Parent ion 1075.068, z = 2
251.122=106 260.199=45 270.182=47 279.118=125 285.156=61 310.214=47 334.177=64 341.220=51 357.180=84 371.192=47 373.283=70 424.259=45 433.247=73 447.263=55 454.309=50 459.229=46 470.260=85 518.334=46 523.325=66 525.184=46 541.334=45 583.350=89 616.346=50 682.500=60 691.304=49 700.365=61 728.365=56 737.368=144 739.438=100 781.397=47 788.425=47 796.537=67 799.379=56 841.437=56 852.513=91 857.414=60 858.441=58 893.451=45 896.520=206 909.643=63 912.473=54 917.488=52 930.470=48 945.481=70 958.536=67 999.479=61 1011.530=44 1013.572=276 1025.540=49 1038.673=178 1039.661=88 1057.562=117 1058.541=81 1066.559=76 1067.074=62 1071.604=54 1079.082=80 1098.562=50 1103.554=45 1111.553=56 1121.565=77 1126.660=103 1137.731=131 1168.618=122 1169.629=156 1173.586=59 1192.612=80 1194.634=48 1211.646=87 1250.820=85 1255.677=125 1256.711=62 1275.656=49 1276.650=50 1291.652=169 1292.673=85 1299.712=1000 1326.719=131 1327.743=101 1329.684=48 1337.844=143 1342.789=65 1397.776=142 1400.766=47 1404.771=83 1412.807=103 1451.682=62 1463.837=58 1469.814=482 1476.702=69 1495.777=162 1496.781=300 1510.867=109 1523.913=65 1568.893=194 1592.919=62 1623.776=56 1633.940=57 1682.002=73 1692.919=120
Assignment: MFMDTDASLVEINPLVILK
Conf.: probable, 90%
Mods: none
Molecular formula: C97H161N21O29S2
Theoretical neutral mass: 2148.1211 Da
Matched intensity: 13%
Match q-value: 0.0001
Observed mass: 2148.121 Da
Stretches of unproven order: M1-F2, M3-D4, D6-A7, E11-I12, P14-V16, L18-K19
Peaks accounted for: a2 (251.122), y2 (260.199), b2 (279.118), y3 (373.283), b4 (525.184), y6 (682.500), y7 (796.537), y9 (1038.673), p-NH3++ (1066.559), y10 (1137.731), y11 (1250.820), y12 (1337.844), y14 (1523.913)

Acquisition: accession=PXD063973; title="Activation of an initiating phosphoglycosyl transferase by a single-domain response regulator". The sample was sourced from Myxococcus xanthus DK 1622. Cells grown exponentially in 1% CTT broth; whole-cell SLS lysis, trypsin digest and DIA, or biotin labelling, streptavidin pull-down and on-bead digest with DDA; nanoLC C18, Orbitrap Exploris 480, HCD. The sample: strain: DK1622 background; material: cells. Digestion protease: trypsin. Measured on Orbitrap Exploris 480 (HCD).